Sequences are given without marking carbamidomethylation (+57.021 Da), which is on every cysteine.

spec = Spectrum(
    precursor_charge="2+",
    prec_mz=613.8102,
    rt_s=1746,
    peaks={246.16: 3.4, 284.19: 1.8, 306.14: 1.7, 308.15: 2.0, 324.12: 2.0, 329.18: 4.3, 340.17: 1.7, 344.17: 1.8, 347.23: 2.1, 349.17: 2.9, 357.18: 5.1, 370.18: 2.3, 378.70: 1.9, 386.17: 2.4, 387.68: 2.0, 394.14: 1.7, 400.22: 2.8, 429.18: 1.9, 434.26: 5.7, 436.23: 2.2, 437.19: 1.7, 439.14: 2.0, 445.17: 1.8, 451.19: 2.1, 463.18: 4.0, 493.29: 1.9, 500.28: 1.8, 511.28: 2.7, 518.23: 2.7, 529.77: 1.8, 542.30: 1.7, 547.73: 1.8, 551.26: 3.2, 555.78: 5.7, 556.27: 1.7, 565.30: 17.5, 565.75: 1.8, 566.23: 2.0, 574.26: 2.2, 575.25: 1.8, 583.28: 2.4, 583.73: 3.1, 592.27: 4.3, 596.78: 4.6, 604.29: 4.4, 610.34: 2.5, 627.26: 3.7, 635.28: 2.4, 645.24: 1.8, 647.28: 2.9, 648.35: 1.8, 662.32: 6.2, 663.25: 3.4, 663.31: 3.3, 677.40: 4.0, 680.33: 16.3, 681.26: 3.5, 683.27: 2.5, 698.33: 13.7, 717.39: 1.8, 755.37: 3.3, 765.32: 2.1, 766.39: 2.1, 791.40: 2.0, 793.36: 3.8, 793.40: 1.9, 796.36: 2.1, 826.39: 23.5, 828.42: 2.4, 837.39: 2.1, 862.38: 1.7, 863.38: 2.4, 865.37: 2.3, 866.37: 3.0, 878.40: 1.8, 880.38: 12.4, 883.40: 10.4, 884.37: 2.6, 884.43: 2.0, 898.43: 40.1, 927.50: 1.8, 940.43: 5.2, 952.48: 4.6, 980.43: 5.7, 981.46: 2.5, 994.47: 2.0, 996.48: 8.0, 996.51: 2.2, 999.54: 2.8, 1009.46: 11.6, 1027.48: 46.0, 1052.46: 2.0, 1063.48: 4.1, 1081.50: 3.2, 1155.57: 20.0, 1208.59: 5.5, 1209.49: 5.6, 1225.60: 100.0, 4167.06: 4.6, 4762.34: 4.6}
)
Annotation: {"329.18": "b3", "347.23": "y3", "394.14": "FDM internal", "400.22": "b4", "434.26": "y4", "565.30": "y5", "662.32": "b6", "663.31": "y6-NH3", "680.33": "y6", "793.36": "b7", "862.38": "b8-H2O", "880.38": "b8", "898.43": "y8", "1009.46": "y9-H2O", "1027.48": "y9", "1063.48": "b10-NH3", "1155.57": "y10"}
Candidate: AKEAFDMSISK (65%); or AKEAFDMSLSK (35%)
These differ only by I and L, which have the same mass.

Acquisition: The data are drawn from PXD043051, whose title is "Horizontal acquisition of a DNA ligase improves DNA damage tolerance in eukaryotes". In terms of species, the sample is from Adineta vaga. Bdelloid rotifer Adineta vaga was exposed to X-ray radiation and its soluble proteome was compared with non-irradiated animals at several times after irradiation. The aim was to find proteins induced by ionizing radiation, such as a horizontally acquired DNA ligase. Enzyme: trypsin. MS instrument: timsTOF Pro.